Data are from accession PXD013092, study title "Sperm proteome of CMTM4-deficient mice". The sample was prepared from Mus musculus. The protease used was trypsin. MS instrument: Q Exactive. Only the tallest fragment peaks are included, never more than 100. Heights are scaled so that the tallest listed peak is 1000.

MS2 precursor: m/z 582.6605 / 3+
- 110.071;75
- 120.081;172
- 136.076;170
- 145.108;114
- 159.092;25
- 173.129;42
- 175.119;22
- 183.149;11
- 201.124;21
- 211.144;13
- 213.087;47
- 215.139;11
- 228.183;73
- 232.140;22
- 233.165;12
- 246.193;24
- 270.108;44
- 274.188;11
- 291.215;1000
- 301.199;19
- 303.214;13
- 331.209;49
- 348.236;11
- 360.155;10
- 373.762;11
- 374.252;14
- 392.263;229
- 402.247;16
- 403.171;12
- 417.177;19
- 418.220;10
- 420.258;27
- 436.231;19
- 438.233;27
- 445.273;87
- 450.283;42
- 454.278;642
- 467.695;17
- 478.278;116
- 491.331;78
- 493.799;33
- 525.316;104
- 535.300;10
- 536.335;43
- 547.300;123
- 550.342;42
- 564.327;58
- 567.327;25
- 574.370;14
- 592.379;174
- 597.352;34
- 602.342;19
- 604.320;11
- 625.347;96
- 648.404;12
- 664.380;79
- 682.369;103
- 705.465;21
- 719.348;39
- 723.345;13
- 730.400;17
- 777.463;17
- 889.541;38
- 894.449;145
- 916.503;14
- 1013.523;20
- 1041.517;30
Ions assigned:
291.215 y1 +K[iTRAQ4plex]
392.263 y2 +T
491.331 y3 +V
592.379 y4 +T
705.465 y5 +I
232.140 b1 +[iTRAQ4plex]-S
331.209 b2 +V
478.278 b3 +F
625.347 b4 +F
682.369 b5 +G
894.449 b7 +PD
1041.517 b8 +F
274.188 y1-17
374.252 y2-18
574.370 y4-18
303.214 a2
450.283 a3
597.352 a4
1013.523 a8
173.129 internal TV-28
201.124 internal TV
213.087 internal PD
215.139 internal IT
270.108 internal GPD
360.155 internal PDF
417.177 internal FGPD
120.081 imm. F
145.108 intact tag
Assignment: [iTRAQ4plex]-SVFFGPDFITVTK[iTRAQ4plex] [very strong, 99%]
PTMs: an iTRAQ 4-plex tag on the N-terminus and an iTRAQ 4-plex tag on K13 | Theoretical neutral mass: 1744.9643 Da | Precursor mass error: -2.7 ppm | Share of listed intensity explained: 57% | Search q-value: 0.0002